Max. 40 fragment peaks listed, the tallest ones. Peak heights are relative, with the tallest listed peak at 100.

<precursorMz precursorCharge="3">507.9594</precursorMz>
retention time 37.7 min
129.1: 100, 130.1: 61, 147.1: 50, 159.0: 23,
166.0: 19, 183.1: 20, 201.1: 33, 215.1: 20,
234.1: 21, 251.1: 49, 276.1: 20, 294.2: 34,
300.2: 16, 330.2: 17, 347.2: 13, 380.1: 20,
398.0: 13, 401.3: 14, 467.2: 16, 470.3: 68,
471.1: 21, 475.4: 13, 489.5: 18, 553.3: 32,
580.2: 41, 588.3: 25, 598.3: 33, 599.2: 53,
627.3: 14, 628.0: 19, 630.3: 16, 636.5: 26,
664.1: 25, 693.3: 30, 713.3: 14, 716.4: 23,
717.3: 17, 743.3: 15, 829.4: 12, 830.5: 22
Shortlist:
1. LHEAEILKQLAEK (99%)
Modified residues: none
Error: +0.1 ppm
Intensity explained: 44%
Cleavages seen: 10 of 12
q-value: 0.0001
Measured neutral mass: 1520.856 Da
Residues the ladder does not order: A4-E5, Q9-L10
Fragment ions:
* 129.1 = y1-H2O
* 147.1 = y1
* 251.1 = b2
* 276.1 = y2
* 347.2 = y3
* 380.1 = b3
* 470.3 = y12+++
* 580.2 = b5
* 588.3 = y5
* 636.5 = y11++
* 693.3 = b6
* 716.4 = y6
* 829.4 = y7

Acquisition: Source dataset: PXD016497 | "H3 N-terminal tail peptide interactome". Sample from Xenopus laevis. Sample conditions: material: egg extract; extract: biotinylated H3.3 N-terminal tail peptide pull-down, streptavidin beads. Protease used: trypsin. Setup: Orbitrap Fusion, HCD. Fragment tolerance: 0.5 m/z.